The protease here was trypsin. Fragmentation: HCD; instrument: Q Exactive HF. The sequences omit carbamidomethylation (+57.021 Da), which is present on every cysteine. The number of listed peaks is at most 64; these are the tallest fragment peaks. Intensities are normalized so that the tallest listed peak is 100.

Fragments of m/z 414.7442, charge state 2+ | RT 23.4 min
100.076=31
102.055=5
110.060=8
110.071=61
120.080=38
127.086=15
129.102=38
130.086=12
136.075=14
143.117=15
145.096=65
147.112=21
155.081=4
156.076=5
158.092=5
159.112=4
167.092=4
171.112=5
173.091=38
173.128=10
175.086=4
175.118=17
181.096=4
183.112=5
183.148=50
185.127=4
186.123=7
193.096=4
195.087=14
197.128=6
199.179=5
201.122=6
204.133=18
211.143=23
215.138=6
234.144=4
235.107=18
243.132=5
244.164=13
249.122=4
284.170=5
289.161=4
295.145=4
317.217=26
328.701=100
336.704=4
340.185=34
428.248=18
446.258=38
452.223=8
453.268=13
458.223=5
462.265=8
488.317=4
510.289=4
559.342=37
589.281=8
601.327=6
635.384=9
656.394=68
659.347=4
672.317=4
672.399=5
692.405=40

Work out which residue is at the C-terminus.
K, that is, lysine.

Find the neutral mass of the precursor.
By the relation M = (m/z − 1.00728) × 2, M is 827.474 Da.

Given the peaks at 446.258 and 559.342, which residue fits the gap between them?
A residue mass of 113.084, that of leucine or isoleucine (L/I), matches the observed gap of 113.084.

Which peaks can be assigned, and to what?
y1+ +K 147.11 | y2+ +G 204.13 | y3+ +L 317.22 | y4+ +E 446.26 | y5+ +I 559.34 | y6+ +P 656.39 | y6++ 328.70 | b2+ +AT 173.09 | y1-H2O+ 129.10 | y1-NH3+ 130.09 | y2-H2O+ 186.12 | y4-H2O+ 428.25 | b2-H2O+ 155.08 | a2+ 145.10 | int. LG-CO 143.12 | int. LG 171.11 | int. PI-CO 183.15 | int. PI 211.14 | int. IE-CO 215.14 | int. IE 243.13 | int. PIE 340.19 | int. PIEL 453.27 | int. PIELG 510.29 | imm E 102.06

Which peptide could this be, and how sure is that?
ATPIELGK [99%]

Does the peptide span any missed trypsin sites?
No.

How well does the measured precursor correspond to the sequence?
Against the calculated m/z of 414.7449, the error is -1.7 ppm.

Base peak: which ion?
Ion y6++ is the peak at m/z 328.701: the last 6 residues (PIELGK), charge 2+.